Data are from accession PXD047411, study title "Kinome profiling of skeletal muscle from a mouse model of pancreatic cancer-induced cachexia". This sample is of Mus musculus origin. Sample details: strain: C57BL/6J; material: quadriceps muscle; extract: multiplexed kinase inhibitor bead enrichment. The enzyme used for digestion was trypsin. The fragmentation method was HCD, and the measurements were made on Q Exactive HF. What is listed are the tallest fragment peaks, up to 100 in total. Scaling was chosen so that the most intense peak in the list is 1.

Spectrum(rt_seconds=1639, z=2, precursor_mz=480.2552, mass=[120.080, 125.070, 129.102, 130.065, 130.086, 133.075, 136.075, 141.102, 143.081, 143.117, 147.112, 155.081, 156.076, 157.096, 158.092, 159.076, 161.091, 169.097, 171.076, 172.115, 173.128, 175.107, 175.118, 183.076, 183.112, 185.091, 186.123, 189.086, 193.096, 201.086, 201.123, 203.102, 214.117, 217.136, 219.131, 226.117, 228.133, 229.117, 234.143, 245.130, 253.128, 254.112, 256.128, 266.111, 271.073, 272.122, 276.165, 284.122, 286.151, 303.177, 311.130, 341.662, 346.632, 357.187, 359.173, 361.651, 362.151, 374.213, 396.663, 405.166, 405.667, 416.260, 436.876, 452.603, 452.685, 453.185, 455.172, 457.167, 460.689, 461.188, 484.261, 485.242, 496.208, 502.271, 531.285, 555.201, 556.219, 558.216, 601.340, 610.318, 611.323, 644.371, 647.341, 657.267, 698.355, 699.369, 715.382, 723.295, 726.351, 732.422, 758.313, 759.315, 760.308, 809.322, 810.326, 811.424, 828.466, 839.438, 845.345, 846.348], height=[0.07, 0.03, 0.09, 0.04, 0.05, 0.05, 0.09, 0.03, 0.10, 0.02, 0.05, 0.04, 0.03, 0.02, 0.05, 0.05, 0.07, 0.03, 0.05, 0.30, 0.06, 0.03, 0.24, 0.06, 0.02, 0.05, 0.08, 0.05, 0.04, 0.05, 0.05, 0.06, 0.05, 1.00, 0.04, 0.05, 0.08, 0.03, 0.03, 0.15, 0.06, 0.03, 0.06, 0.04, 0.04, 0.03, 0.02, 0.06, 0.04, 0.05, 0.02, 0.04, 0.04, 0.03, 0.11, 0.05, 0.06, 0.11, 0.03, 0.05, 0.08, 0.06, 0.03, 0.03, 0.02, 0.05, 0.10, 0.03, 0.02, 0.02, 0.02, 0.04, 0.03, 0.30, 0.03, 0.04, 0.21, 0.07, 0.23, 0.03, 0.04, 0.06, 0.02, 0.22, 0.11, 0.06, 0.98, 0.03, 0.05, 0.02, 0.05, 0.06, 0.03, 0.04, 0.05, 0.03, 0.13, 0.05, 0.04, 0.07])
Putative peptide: MINVQAQR
Assignment confidence: 99%
Theoretical neutral mass: 958.5018 Da | Precursor mass error: -6.2 ppm | Observed mass: 958.496 Da
Peak labels: 217.136 = a2, 715.382 = y6, 502.271 = y4, 175.118 = y1, 601.340 = y5, 245.130 = b2, 828.466 = y7, 374.213 = y3, 698.355 = y6-NH3, 359.173 = b3, 228.133 = IN internal, 186.123 = NV-CO internal, 214.117 = NV internal, 158.092 = y1-NH3, 303.177 = y2, 485.242 = y4-NH3, 286.151 = y2-NH3, 357.187 = y3-NH3, 484.261 = y4-H2O